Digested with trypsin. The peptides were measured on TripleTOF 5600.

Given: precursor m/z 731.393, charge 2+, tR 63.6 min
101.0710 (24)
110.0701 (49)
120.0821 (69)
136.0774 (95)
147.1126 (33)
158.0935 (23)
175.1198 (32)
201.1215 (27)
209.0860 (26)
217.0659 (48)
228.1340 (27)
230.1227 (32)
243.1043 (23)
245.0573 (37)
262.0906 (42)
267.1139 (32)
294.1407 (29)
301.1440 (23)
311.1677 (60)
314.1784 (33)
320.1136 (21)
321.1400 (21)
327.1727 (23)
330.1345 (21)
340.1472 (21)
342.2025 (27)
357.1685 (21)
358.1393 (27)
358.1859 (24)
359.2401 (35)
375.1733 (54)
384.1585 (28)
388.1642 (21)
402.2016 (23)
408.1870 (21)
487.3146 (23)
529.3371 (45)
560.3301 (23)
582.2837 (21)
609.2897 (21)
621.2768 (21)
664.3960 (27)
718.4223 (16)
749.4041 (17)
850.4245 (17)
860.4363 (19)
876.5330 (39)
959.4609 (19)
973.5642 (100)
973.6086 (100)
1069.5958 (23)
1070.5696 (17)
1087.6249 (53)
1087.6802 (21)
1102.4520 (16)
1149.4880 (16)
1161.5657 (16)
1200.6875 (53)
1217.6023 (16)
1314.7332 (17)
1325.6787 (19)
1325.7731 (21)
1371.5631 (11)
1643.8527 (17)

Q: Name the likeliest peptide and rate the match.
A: M(+15.99)NLNPSFLGIALR (prob. 99%)

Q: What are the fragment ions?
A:
* 175.1198 = y1
* 359.2401 = y3
* 529.3371 = y5
* 876.5330 = y8
* 973.5642 = y9
* 1087.6249 = y10
* 1200.6875 = y11
* 1314.7332 = y12
* 262.0906 = b2
* 375.1733 = b3
* 158.0935 = y1-NH3
* 1069.5958 = y10-H2O
* 245.0573 = b2-NH3
* 358.1393 = b3-NH3
* 120.0821 = immonium F

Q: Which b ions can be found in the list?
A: b2 and b3.

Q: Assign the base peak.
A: That peak, m/z 973.5642, is y9: the last 9 residues (PSFLGIALR), charge 1+.

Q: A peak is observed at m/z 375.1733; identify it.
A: m/z 375.1733 is b3: the first 3 residues (MNL), charge 1+.

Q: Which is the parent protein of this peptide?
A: Polyisoprenoid diphosphate/phosphate phosphohydrolase PLPP6 (Plpp6, Q9D4F2), residues 89 to 101.